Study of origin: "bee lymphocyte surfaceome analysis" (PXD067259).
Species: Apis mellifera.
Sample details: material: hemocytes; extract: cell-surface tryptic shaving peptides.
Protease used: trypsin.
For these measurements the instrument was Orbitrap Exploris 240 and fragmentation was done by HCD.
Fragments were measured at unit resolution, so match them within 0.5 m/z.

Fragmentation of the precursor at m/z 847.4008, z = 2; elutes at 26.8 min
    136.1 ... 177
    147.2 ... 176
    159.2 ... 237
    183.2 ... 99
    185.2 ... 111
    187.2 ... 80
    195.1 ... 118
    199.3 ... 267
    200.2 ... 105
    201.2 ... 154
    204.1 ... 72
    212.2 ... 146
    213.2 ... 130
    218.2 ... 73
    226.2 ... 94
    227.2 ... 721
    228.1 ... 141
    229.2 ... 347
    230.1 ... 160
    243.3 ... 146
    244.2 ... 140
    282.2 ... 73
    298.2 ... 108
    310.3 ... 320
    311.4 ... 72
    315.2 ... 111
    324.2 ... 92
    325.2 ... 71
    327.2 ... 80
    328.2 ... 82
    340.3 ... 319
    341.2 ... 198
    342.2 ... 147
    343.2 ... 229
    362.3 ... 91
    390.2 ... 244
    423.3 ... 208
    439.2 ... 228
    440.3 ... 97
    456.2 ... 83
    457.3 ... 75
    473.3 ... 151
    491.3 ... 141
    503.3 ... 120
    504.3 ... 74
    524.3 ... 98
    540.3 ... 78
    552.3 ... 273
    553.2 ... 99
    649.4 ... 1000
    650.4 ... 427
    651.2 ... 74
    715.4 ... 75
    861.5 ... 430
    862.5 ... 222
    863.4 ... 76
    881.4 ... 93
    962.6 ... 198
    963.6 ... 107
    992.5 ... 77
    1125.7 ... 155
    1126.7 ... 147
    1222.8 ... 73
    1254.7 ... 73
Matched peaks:
ion	m/z
Imm-Y	136.1
y1	147.2
a2	201.2
b2	229.2
y2	310.3
a3	315.2
b3	343.2
y3	423.3
b4	440.3
b5-NH3 or y4	552.3
y5	649.4
y5 13C	650.4
b6-NH3	715.4
y7	861.5
y7 13C	862.5
y8	962.6
y8 13C	963.6
y9	1125.7
y10	1254.7
Potential peptides:
  IDNPEYTPDPELYK (99%)
Formula: C77H112N16O27
Calculated monoisotopic mass: 1692.7883 Da
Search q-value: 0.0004
Source protein: Calreticulin (409165, A0A7M7GLV6)
Protein's organism: Apis mellifera
Measured neutral mass: 1692.787 Da
Peptide ends: one end was not made by the enzyme
Residues whose order the peaks leave open: I1-D2, P8-D9, P10-E11